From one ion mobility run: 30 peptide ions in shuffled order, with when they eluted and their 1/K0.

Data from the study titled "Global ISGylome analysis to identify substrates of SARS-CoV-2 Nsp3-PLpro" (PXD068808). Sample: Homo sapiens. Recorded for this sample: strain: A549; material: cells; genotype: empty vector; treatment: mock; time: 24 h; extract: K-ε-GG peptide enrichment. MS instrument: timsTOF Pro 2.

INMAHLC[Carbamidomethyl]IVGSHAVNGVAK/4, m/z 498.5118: 31.8 min, 1/K0 0.812
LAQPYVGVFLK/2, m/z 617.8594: 40.9 min, 1/K0 0.885
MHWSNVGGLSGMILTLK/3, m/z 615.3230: 45.1 min, 1/K0 0.867
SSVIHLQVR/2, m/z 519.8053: 21.1 min, 1/K0 0.816
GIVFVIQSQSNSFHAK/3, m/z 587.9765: 35.8 min, 1/K0 0.807
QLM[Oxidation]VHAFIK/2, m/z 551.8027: 29.7 min, 1/K0 0.840
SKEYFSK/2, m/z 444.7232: 17.3 min, 1/K0 0.748
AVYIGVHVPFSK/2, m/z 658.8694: 36.3 min, 1/K0 0.938
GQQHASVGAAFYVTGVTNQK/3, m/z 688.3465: 31.6 min, 1/K0 0.942
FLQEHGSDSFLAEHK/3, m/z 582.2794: 27.6 min, 1/K0 0.825
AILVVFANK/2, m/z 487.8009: 37.9 min, 1/K0 0.799
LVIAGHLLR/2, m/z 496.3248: 32.1 min, 1/K0 0.843
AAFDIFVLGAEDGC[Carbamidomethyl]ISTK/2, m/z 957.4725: 47.8 min, 1/K0 1.101
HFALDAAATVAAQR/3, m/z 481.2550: 31.3 min, 1/K0 0.790
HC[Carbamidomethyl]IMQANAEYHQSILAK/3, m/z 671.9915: 26.7 min, 1/K0 0.884
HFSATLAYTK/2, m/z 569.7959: 25.8 min, 1/K0 0.842
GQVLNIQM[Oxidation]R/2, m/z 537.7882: 25.6 min, 1/K0 0.809
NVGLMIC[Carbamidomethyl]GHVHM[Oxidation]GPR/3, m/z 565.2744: 26.8 min, 1/K0 0.786
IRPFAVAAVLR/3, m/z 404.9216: 36.9 min, 1/K0 0.718
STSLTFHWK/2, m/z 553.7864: 31.8 min, 1/K0 0.848
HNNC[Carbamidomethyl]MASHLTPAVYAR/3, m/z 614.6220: 25.6 min, 1/K0 0.886
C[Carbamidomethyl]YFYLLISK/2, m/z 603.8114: 44.3 min, 1/K0 0.887
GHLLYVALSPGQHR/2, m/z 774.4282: 29.7 min, 1/K0 1.026
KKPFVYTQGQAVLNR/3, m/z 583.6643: 26.1 min, 1/K0 0.753
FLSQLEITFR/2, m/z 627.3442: 43.0 min, 1/K0 0.865
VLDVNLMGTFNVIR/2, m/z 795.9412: 47.9 min, 1/K0 0.999
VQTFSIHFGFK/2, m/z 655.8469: 39.0 min, 1/K0 0.916
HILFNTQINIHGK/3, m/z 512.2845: 30.5 min, 1/K0 0.810
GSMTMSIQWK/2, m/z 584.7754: 35.4 min, 1/K0 0.852
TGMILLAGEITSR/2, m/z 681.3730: 41.1 min, 1/K0 0.917